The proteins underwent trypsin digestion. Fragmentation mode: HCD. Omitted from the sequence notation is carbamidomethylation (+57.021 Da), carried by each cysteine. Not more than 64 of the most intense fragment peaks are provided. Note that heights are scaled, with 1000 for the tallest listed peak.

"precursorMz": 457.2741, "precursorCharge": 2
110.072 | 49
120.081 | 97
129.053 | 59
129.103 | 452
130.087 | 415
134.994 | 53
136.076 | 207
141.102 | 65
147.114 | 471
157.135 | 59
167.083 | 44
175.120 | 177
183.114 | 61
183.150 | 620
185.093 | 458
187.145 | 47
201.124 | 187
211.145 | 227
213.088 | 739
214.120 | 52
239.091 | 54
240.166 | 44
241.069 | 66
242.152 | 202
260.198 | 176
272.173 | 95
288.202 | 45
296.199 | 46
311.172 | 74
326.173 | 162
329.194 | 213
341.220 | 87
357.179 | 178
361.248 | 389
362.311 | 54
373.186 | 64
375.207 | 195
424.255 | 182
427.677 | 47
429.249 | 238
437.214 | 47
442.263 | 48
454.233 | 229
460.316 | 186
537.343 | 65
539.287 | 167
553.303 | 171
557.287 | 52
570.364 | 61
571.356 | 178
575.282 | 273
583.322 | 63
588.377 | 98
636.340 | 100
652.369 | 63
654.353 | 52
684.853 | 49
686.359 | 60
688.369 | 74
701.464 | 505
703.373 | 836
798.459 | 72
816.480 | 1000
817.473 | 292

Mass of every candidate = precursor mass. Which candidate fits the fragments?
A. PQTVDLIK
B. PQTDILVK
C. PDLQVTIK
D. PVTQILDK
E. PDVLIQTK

C, peptide PDLQVTIK.

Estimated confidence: very strong, 99%
Annotation: y1-H2O 129.103; y1-NH3 130.087; y1 147.114; internal-VT-H2O 183.114; a2 185.093; internal-VT 201.124; b2 213.088; internal-LQ 242.152; y2 260.198; b3 326.173; internal-LQV 341.220; internal-DLQ 357.179; y3 361.248; b4 454.233; y4 460.316; b5 553.303; y5-H2O 570.364; y5-NH3 571.356; y5 588.377; b6-H2O 636.340; b6 654.353; y6 701.464; y7 816.480